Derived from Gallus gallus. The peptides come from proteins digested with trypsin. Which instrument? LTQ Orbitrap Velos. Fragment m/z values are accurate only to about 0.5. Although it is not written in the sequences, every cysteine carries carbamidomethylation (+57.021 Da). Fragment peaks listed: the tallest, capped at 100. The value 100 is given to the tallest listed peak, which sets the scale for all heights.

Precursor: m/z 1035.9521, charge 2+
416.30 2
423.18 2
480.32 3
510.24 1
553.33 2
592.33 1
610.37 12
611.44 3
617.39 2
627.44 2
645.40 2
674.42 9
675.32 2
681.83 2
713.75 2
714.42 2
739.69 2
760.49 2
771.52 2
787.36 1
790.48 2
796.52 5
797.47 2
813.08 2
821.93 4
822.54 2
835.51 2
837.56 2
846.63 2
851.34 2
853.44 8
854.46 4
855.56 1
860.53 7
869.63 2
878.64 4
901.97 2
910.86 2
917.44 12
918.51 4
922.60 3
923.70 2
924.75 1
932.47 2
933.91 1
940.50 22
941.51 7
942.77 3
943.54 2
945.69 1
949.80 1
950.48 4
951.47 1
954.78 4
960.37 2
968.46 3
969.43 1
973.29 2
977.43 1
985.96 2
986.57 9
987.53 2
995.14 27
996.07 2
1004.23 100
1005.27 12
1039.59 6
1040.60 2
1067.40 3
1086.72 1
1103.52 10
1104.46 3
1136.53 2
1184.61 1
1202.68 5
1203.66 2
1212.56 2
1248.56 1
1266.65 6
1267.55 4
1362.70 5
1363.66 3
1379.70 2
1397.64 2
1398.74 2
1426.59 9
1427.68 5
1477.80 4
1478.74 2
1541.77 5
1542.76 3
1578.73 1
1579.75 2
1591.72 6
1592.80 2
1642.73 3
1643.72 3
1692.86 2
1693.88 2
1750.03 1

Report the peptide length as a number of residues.
18 residues in total.

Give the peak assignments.
480.32,y4
674.42,y6 +GH
860.53,y7 +W
917.44,y8 +G
1004.23,y9 +S
1103.52,y10 +V
1266.65,y11 +Y
1426.59,y12 +C
1541.77,y13 +D
771.52,y13++
1642.73,y14 +T
821.93,y14++
986.57,y17++ +SEL
968.46,b8
1067.40,b9 +V
1397.64,b12 +SGW
1591.72,b14 +GH
1692.86,b15 +T
950.48,b8-H2O
1136.53,b10-H2O
940.50,a8
1039.59,a9
675.32,y6 M+1
918.51,y8 M+1
951.47,b8-H2O M+1
969.43,b8 M+1
1005.27,y9 M+1
1104.46,y10 M+1
1267.55,y11 M+1
1427.68,y12 M+1
1542.76,y13 M+1
1592.80,b14 M+1
1643.72,y14 M+1
1693.88,b15 M+1

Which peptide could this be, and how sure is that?
  VSELTDCYVSGWGHTGM[Oxidation]R (99%)

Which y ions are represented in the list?
y4, y6, y7, y8, y9, y10, y11, y12, y13, y14 and y17.